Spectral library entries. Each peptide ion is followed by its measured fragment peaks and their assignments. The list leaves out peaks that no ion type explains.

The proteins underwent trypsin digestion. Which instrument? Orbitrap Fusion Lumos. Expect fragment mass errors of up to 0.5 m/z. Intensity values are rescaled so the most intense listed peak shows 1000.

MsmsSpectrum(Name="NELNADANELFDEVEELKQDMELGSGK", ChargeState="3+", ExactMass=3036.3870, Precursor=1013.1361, mass_to_charge=[1463.76, 244.12, 1248.87, 1092.58, 1953.95, 1191.32, 1806.86, 357.19, 964.50, 977.76, 1155.81, 1334.74, 1562.84, 1205.64, 1691.82, 1098.79, 836.41, 461.34, 216.12, 348.19, 721.35, 1397.84, 846.59, 904.16, 1033.90, 947.48, 1445.75, 728.35, 542.27, 1182.28, 1346.70, 226.09, 971.50, 1316.73, 590.35, 711.42, 1231.66, 1788.82, 339.24, 471.31, 525.30, 1673.87, 1935.92, 1074.57, 1146.76], intensity=[1000, 897, 886, 820, 780, 752, 739, 725, 723, 697, 681, 673, 536, 506, 485, 457, 447, 411, 394, 384, 356, 283, 262, 258, 255, 248, 245, 234, 227, 222, 221, 216, 202, 193, 190, 179, 172, 172, 169, 164, 157, 147, 141, 140, 139], ann=["y13", "b2", "y22++", "y10", "y17", "y21++", "y16", "b3", "y9", "y17++", "y20++", "y12", "y14", "y11", "y15", "y19++", "y8", "y5", "a2", "y4", "y7", "y25++", "y15++", "y16++", "y18++", "y9-NH3", "y13-H2O", "b7", "b5", "y21-H2O++", "b12", "b2-H2O", "b9", "y12-H2O", "y6", "b7-NH3", "b11", "y16-H2O", "b3-H2O", "b4", "b5-NH3", "y15-H2O", "y17-H2O", "y10-H2O", "y20-H2O++"])
Reliability: high, 99%

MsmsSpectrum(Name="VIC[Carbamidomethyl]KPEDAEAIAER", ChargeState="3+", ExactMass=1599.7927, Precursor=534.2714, mass_to_charge=[1100.57, 695.10, 559.37, 688.47, 751.63, 488.41, 185.23, 375.30, 551.07, 501.49, 759.44, 874.49, 570.52, 670.50, 913.50, 1113.63, 649.47, 213.26, 1082.62, 741.52], intensity=[1000, 453, 323, 225, 225, 200, 197, 191, 170, 135, 89, 82, 80, 75, 71, 70, 69, 68, 68, 68], ann=["y10", "y12++", "y5", "y6", "y13++", "y4", "a2", "y3", "y10++", "b4 or y13+++", "y7", "y8", "a5", "y6-H2O", "b8", "b10", "b12++", "b2", "y10-H2O", "y7-H2O"])
Reliability: high, 99%

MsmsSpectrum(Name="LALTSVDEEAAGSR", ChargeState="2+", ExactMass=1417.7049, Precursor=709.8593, mass_to_charge=[1020.51, 1121.55, 834.42, 933.45, 1234.62, 719.35, 185.11, 590.29, 461.28, 1305.65, 298.19, 1103.60, 390.30, 399.27, 1002.53, 608.95, 468.27, 319.18, 816.38, 381.24, 373.27, 567.41, 175.18], intensity=[1000, 963, 702, 432, 295, 205, 166, 104, 103, 103, 65, 57, 48, 46, 45, 43, 41, 36, 33, 33, 31, 22, 12], ann=["y10", "y11", "y8", "y9", "y12", "y7", "b2", "y6", "y5", "y13", "b3", "y11-H2O", "y4", "b4", "y10-H2O", "y12-H2O++", "b5-H2O", "y3", "y8-H2O", "b4-H2O", "y4-NH3", "b6-H2O", "y1"])
Reliability: high, 99%

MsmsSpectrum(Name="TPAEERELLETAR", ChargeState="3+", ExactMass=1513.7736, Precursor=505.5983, mass_to_charge=[472.18, 659.08, 707.60, 623.52, 558.99, 499.78, 476.33, 589.35, 347.30, 171.09, 199.17, 635.38], intensity=[1000, 996, 518, 286, 169, 84, 59, 51, 35, 31, 24, 21], ann=["y12+++", "y11++", "y12++", "y10++", "y9++", "precursor-H2O+++", "y4", "y5", "y3", "a2", "b2", "b11++"])
Reliability: high, 99%

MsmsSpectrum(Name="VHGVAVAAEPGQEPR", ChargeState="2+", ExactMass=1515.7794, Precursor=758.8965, mass_to_charge=[1280.72, 1124.59, 954.52, 683.41, 1053.59, 883.47, 709.61, 750.07, 464.34, 237.12, 294.25, 563.35, 393.28, 1223.76, 812.50, 634.53, 834.51, 365.23, 272.17, 535.30, 527.33, 436.40, 677.45, 705.52, 795.37, 220.21, 209.16, 1245.75, 175.19, 936.43, 1088.66], intensity=[1000, 629, 482, 366, 333, 286, 282, 187, 182, 152, 151, 141, 110, 106, 105, 100, 86, 83, 71, 64, 63, 59, 57, 47, 41, 39, 38, 30, 29, 28, 26], ann=["y13", "y11", "y9", "y6", "y10", "y8", "y14++", "precursor-H2O++", "b5", "b2", "b3", "b6", "b4", "y12", "y7", "b7", "b9", "a4", "y2", "a6", "y10++", "a5", "a8", "b8", "y7-NH3", "b2-NH3", "a2", "b13", "y1", "y9-H2O", "a12"])
Reliability: high, 99%

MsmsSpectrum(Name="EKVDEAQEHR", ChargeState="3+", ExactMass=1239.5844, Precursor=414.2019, mass_to_charge=[441.25, 569.30, 408.38, 312.22, 884.45, 492.35, 552.27, 640.33, 320.96, 769.32, 442.50, 454.29, 240.12, 583.31, 423.28, 175.14, 339.18, 623.32, 654.35, 385.32, 534.24, 867.38, 601.40, 357.21, 551.28, 472.26, 285.32, 156.57], intensity=[1000, 837, 712, 604, 563, 555, 555, 494, 442, 428, 389, 355, 337, 330, 233, 214, 213, 185, 178, 177, 148, 140, 111, 109, 88, 88, 84, 72], ann=["y3", "y4", "precursor-H2O+++", "y2", "y7", "y8++", "y4-NH3", "y5", "y5++", "y6", "y7++", "b4-H2O", "b2-H2O", "b5-H2O", "y3-H2O", "y1", "b3-H2O", "y5-NH3", "b6-H2O", "y6++", "b9++", "y7-NH3", "b5", "b3", "y4-H2O", "b4", "y4++", "y2++"])
Reliability: high, 99%